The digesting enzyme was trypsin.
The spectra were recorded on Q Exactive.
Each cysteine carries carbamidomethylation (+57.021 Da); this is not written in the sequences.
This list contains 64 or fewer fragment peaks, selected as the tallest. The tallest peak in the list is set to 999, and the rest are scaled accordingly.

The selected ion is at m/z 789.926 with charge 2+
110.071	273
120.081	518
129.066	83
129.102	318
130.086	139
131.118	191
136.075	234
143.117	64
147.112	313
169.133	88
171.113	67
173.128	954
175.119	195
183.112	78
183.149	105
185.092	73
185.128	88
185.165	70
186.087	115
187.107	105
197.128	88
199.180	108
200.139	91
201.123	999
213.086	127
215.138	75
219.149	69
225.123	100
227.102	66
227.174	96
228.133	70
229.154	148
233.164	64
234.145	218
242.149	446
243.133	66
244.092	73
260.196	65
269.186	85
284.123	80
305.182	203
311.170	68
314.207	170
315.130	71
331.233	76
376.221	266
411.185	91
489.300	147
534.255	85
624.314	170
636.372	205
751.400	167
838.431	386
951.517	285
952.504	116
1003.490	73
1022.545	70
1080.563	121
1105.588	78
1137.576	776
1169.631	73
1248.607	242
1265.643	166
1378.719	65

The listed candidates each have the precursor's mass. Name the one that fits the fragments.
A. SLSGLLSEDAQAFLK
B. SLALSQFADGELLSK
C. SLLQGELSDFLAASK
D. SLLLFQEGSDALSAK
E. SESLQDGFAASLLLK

Candidate C, SLLQGELSDFLAASK.

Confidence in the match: 0.99
Interpreted peaks: 147.112 [y1 +K], 234.145 [y2 +S], 305.182 [y3 +A], 376.221 [y4 +A], 489.300 [y5 +L], 636.372 [y6 +F], 751.400 [y7 +D], 838.431 [y8 +S], 951.517 [y9 +L], 1080.563 [y10 +E], 1137.576 [y11 +G], 1265.643 [y12 +Q], 1378.719 [y13 +L], 201.123 [b2 +SL], 314.207 [b3 +L], 129.102 [y1-H2O], 130.086 [y1-NH3], 1248.607 [y12-NH3], 624.314 [y12-H2O^2], 183.112 [b2-H2O], 173.128 [a2], 185.128 [internal-LA], 186.087 [internal-QG], 199.180 [internal-LL-CO], 215.138 [internal-EL-CO], 225.123 [internal-EL-H2O], 227.174 [internal-LL], 242.149 [internal-LQ], 243.133 [internal-EL], 315.130 [internal-QGE], 120.081 [F immonium]